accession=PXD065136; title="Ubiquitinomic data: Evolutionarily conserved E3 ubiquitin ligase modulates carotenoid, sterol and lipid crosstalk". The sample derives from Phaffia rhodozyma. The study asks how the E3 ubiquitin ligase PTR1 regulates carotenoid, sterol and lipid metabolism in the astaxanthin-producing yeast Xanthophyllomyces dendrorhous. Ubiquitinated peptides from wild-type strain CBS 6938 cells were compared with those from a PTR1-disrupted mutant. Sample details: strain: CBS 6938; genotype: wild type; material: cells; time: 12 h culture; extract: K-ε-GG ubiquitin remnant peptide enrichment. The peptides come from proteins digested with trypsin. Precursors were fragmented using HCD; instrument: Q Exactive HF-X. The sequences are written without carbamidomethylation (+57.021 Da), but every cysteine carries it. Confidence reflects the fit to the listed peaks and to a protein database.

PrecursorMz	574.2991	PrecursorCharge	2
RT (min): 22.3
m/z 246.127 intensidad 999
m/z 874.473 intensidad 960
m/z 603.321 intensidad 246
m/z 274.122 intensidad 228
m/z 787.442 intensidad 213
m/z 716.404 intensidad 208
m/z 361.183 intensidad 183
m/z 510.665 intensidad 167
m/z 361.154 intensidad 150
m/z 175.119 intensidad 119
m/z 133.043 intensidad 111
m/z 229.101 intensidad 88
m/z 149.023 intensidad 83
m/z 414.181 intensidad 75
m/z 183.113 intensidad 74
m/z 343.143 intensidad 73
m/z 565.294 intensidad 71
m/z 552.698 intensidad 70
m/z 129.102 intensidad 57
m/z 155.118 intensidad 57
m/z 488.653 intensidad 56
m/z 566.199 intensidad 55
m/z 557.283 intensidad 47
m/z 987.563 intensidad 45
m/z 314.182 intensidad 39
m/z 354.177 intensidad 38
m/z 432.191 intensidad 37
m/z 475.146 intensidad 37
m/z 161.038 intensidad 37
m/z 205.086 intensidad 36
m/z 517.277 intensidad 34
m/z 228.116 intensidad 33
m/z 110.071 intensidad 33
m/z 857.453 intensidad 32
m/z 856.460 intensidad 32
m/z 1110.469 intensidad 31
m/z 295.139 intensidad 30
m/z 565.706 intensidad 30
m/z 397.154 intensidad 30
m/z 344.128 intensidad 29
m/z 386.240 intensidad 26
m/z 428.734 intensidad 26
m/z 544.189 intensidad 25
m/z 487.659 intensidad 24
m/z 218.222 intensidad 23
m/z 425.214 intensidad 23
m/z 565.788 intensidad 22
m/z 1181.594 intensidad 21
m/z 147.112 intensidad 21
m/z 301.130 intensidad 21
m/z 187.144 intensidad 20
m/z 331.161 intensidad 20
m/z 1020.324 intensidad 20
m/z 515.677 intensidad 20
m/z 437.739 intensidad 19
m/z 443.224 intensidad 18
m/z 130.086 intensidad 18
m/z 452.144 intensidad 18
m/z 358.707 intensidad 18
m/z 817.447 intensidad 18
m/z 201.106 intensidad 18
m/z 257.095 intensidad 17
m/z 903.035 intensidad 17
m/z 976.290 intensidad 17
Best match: CLSAIK(gg)GER
Match confidence: 0.99
PTMs: a diglycine remnant of ubiquitin on K6
Chemical formula: C46H82N16O16S
Monoisotopic mass: 1146.5815 Da
Precursor error: +1.8 ppm
Explained intensity: 71%
Bonds covered: 7 of 8
Neutral mass: 1146.584 Da
Order not fixed by the main ion series: G7-E8
Annotated peaks: 175.119: y1, 361.183: y3, 603.321: y4, 716.404: y5, 358.707: y5^2, 787.442: y6, 874.473: y7, 437.739: y7^2, 987.563: y8, 274.122: b2, 361.154: b3, 432.191: b4, 856.460: y7-H2O, 857.453: y7-NH3, 428.734: y7-H2O^2, 343.143: b3-H2O, 414.181: b4-H2O, 133.043: a1, 246.127: a2, 565.294: precursor-H2O^2, 565.788: precursor-NH3^2